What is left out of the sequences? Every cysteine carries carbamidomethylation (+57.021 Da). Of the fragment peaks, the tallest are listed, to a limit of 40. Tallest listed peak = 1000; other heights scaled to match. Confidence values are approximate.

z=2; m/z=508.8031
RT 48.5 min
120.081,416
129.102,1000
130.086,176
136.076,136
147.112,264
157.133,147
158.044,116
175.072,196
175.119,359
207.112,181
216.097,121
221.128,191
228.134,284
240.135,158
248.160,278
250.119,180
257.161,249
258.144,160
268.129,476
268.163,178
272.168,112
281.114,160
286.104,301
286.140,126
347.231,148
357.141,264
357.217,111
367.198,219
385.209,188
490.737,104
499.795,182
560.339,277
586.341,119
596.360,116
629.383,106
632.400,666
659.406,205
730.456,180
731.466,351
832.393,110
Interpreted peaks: y(1)+ +K 147.11, y(2)+ +T 248.16, y(3)+ +V 347.23, y(6)+ +LAT 632.40, y(7)+ +V 731.47, b(1)+ +[+27.9949]-E 158.04, b(2)+ +K 286.14, b(3)+ +V 385.21, y(1)-H2O+ 129.10, y(1)-NH3+ 130.09, b(2)-H2O+ 268.13, b(3)-H2O+ 367.20, a(2)+ 258.14, a(3)+ 357.22, p-H2O++ 499.80
Proposed peptide: [+27.9949]-EKVLATVTK (prob. 85%)
PTMs: formylation on the N-terminus | Formula: C45H81N11O15 | Precursor mass error: +0.3 ppm | Share of listed intensity explained: 48% | Bonds covered: 6 of 8 | Source protein: Large ribosomal subunit protein eL6 (Rpl6, P47911) | Location: 94-102 | Precursor neutral mass: 1015.592 Da | Order not fixed by the main ion series: L4-T6

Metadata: Organism(s): Mus musculus. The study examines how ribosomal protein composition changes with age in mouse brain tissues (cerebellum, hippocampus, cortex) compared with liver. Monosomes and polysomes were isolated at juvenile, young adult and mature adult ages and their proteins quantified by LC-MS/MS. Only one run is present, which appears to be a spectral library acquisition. Conditions of this sample: strain: CD-1 IGS. Digestion was done with trypsin. Spectra from Orbitrap Fusion.